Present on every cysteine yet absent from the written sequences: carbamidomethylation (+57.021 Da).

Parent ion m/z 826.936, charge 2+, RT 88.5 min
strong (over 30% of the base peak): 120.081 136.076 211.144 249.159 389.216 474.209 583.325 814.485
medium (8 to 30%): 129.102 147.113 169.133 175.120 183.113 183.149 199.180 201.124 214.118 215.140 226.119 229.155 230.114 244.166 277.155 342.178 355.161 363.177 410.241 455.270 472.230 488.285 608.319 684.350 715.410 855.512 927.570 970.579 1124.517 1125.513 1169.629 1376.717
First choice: IYGDNYLVNLVNQK
Confidence: 99%
Matched intensity: 37%
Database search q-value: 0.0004
Fragment annotation: y1-H2O 129.102, imm Y 136.076, y1 147.113, a2 249.159, b2 277.155, internal-VNQ 342.178, y3 389.216, y4 488.285, y6 715.410, y7 814.485, y8 927.570, y12 1376.717

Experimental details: The origin of the sample is Sporothrix sp. Proteolysis: trypsin. These are HCD spectra acquired on Orbitrap Exploris 480.